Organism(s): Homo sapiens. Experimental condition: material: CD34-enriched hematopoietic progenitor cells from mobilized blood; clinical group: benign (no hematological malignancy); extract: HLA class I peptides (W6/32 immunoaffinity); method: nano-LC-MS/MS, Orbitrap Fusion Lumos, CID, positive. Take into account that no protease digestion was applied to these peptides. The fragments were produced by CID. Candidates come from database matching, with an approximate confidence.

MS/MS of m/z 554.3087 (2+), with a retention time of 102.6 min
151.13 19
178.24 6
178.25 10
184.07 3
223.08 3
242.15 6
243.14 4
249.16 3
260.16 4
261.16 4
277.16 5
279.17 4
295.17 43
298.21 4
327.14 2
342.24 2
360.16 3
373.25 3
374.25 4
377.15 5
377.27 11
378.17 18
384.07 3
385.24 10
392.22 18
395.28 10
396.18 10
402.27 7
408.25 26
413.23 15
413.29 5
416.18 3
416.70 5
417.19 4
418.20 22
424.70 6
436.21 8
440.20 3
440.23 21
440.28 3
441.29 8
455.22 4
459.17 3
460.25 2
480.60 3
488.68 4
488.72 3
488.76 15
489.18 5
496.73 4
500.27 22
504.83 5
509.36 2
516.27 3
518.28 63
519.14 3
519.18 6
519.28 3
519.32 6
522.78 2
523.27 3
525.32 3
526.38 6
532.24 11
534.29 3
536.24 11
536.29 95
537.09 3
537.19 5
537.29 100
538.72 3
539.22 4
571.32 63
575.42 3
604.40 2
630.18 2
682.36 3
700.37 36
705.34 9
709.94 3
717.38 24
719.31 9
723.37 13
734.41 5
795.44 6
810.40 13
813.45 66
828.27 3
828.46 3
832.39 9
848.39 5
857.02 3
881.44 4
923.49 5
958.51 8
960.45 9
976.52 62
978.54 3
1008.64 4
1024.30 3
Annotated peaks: int(EI) 243.14 | y2-H2O+ 277.16 | y2+ 295.17 | b3+ 298.21 | b4+ 385.24 | y3+ 408.25 | y4-H2O+ 519.28 | y4+ 537.29 | b5+ 571.32 | b6-H2O+ 682.36 | b6+ 700.37 | y5+ 723.37 | b7-H2O+ 795.44 | y6+ 810.40 | b7+ 813.45 | y7+ 923.49 | b8-H2O+ 958.51 | b8+ 976.52
Candidate peptides:
1. ALLSWEIYL 99%
Formula: C55H82N10O14
Mass error: +1.5 ppm
Matched intensity: 41%
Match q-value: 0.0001
Protein match: Transient receptor potential cation channel subfamily M member 2 (TRPM2, O94759)
Residues: 1120-1128
Protein's organism: Homo sapiens
Precursor neutral mass: 1106.603 Da